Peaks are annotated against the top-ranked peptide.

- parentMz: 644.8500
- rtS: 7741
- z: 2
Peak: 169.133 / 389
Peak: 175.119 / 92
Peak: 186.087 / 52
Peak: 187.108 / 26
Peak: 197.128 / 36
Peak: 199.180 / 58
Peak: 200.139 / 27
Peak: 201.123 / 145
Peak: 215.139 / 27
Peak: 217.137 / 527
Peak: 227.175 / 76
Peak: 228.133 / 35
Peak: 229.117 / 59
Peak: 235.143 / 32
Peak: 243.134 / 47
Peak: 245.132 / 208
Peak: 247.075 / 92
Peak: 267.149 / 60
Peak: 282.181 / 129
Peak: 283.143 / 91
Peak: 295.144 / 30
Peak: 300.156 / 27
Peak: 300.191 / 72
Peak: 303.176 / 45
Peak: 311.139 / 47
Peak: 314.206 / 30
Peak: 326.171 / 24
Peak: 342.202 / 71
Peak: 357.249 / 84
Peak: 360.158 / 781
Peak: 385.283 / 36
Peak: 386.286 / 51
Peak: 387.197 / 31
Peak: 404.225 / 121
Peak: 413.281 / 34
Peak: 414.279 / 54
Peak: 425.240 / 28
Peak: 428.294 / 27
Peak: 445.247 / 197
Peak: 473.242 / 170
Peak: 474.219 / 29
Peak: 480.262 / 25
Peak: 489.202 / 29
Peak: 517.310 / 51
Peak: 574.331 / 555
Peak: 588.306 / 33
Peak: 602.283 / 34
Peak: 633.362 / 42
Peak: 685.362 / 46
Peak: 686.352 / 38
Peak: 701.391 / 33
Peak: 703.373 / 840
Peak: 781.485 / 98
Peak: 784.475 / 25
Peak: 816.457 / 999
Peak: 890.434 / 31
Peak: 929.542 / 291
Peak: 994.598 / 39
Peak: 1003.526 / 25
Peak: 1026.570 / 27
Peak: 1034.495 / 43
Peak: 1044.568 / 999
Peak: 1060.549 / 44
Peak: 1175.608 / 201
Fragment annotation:
175.119: y1 +R
303.176: y3 +GA
404.225: y4 +T
517.310: y5 +I
574.331: y6 +G
703.373: y7 +E
816.457: y8 +I
929.542: y9 +I
1044.568: y10 +D
1175.608: y11 +M
588.306: y11++
245.132: b2 +IM
360.158: b3 +D
473.242: b4 +I
387.197: y4-NH3
685.362: y7-H2O
686.352: y7-NH3
217.137: a2
445.247: a4
197.128: int. IT-H2O
199.180: int. II-CO
201.123: int. DI-CO
215.139: int. IT
227.175: int. II
229.117: int. DI
243.134: int. IE
247.075: int. MD
300.156: int. IEG
342.202: int. DII
Ranking:
1. IMDIIEGITGAR, probability 99%
Share of listed intensity explained: 78%; Bond coverage: 10 of 11; Protein match: NADH-quinone oxidoreductase subunit C/D 1 (nuoC1, O66826); Residues: 351-362; Observed mass: 1287.685 Da; Order not fixed by the main ion series: G10-A11

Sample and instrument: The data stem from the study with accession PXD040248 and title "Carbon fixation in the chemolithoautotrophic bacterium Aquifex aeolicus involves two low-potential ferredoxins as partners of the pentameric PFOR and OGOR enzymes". organism=Aquifex aeolicus. Recorded for this sample: strain: VF5; material: cells; medium: SME mineral medium with thiosulfate under H2/CO2; time: late exponential phase; extract: total protein extract (5% SDS), S-Trap digestion. Enzyme: trypsin. Instrument: Q Exactive, HCD.